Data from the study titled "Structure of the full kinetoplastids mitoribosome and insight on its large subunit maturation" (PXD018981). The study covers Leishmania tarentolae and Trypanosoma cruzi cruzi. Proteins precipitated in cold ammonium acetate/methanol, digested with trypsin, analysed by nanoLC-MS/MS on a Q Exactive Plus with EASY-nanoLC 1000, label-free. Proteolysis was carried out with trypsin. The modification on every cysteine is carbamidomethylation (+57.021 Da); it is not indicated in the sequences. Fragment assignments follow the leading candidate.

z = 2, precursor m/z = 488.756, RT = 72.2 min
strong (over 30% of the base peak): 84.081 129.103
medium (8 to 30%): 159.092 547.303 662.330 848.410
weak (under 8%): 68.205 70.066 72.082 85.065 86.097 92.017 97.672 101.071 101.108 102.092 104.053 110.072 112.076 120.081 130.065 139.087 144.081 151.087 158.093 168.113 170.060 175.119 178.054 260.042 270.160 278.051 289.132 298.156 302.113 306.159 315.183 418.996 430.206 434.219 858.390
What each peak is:
ion	m/z
y1 +R	175.12
y2 +M	306.16
y3 +Q	434.22
y4 +L	547.30
y5 +D	662.33
y6 +W	848.41
b2 +KW	315.18
b3 +D	430.21
y1-NH3	158.09
y2-NH3	289.13
b2-NH3	298.16
a1	101.11
immonium K-NH3	84.08
immonium L/I	86.10
immonium Q	101.07
immonium M	104.05
immonium W	159.09
Putative peptide: KWDLQMR - very strong, 99%
Mods: none
Calculated mass: 975.4960 Da
Matched intensity: 67%
Cleavages seen: 6 of 6
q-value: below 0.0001
Protein: Uncharacterized protein (LtaPh_3629800, A0A640KV11)
Location: 74-80
Species: Leishmania tarentolae
Neutral mass: 975.497 Da
Order taken from the database: none